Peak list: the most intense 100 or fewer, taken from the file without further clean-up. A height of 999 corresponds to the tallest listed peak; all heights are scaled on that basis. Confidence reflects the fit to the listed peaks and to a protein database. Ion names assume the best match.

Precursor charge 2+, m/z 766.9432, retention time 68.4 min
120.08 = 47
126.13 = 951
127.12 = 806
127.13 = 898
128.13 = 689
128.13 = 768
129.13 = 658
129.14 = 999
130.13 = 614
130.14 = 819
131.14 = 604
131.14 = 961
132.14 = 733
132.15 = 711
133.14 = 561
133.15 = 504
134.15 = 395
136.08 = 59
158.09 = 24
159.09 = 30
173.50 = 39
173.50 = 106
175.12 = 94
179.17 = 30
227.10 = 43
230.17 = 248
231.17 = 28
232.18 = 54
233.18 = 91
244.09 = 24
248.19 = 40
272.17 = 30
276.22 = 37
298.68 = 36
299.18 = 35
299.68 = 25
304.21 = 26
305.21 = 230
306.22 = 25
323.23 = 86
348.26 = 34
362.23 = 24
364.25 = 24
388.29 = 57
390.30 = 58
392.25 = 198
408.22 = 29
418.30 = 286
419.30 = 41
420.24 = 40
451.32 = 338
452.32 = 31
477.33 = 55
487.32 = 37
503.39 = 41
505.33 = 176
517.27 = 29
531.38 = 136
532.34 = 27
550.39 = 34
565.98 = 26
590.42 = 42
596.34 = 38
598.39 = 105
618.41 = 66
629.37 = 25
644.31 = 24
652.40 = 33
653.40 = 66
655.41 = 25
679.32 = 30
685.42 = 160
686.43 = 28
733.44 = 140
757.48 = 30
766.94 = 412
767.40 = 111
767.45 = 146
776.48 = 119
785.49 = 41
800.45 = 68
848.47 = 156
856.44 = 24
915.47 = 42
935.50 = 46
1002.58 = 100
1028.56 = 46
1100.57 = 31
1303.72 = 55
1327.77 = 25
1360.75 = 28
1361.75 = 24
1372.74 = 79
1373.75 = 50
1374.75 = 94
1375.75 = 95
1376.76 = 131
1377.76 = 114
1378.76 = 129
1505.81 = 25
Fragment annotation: 451.32 = y1+ +K[TMTpro] | 598.39 = y2+ +F | 685.42 = y3+ +S | 800.45 = y4+ +D | 915.47 = y5+ +D | 1028.56 = y6+ +L | 392.25 = b1+ +[TMTpro]-S | 505.33 = b2+ +I | 618.41 = b3+ +L | 733.44 = b4+ +D | 848.47 = b5+ +D | 935.50 = b6+ +S | 487.32 = b2-H2O+ | 364.25 = a1+ | 477.33 = a2+ | 590.42 = a3+ | 766.94 = prec++ | 120.08 = immonium F | 305.21 = intact tag | 126.13 = reporter | 127.12 = reporter | 127.13 = reporter | 128.13 = reporter | 128.13 = reporter | 129.13 = reporter | 129.14 = reporter | 130.13 = reporter | 130.14 = reporter | 131.14 = reporter | 131.14 = reporter | 132.14 = reporter | 132.15 = reporter | 133.14 = reporter | 133.15 = reporter | 134.15 = reporter | 306.22 = intact tag isotope | 452.32 = y1+ isotope | 686.43 = y3+ isotope | 767.45 = prec++ isotope
Possible peptides: {"[TMTpro]-SILDDSFK[TMTpro]": "secure"}
Calculated mass: 1531.8743 Da; Protein's organism: Rattus norvegicus; Measured neutral mass: 1531.872 Da

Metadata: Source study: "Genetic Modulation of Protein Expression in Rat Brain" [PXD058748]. Species sampled: Rattus norvegicus. Recorded for this sample: material: whole brain. enzyme=trypsin. The mass spectrometer used was Orbitrap Fusion, with HCD as the fragmentation method.